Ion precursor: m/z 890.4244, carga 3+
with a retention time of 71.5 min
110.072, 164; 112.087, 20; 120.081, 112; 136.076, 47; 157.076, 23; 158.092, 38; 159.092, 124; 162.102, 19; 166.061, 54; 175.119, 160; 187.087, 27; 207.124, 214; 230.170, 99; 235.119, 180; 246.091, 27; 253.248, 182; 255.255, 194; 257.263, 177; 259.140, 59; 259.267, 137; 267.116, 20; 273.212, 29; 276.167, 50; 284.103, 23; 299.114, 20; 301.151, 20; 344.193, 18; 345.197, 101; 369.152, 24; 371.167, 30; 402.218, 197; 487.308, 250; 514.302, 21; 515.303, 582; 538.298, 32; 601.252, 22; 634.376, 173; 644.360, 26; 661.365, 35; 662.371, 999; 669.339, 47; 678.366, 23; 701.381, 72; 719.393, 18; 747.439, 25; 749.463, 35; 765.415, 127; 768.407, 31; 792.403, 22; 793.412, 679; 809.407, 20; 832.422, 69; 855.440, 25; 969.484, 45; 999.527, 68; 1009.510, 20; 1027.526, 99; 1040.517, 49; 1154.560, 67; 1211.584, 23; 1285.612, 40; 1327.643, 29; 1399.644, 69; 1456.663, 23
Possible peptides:
1) [TMT6plex]-DGIFMPHWNMNANSVMYVTRG	90%
Elemental formula: C115[13C]4H178N31[15N]O32S3; Calculated monoisotopic mass: 2668.2552 Da; Precursor error: -1.4 ppm; Organism: Pisum sativum; Precursor neutral mass: 2668.251 Da; Residues whose order the peaks leave open: P6-H7, N11-G21
Labelled peaks: 110.072 is imm(H) | 112.087 is imm(R-NH3) | 120.081 is imm(F) | 136.076 is imm(Y) | 158.092 is y3-H2O++ | 159.092 is imm(W) | 207.124 is int. PH-CO | 230.170 is cleaved tag | 235.119 is int. PH | 246.091 is int. NM | 301.151 is int. NSV | 345.197 is b1 | 402.218 is b2 | 487.308 is a3 | 515.303 is b3 | 634.376 is a4 | 644.360 is b4-H2O | 662.371 is b4 | 765.415 is a5 | 793.412 is b5 | 999.527 is a7 | 1009.510 is b7-H2O | 1027.526 is b7 | 1211.584 is y11 | 1327.643 is b9 | 1456.663 is y13

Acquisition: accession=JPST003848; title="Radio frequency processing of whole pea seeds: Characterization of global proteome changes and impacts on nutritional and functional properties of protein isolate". Biological source: Lathyrus oleraceus subsp. oleraceus. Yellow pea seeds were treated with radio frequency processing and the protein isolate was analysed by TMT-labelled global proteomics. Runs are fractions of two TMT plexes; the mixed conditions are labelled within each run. The proteins were cleaved with trypsin. Measurements were performed with Q Exactive as the instrument.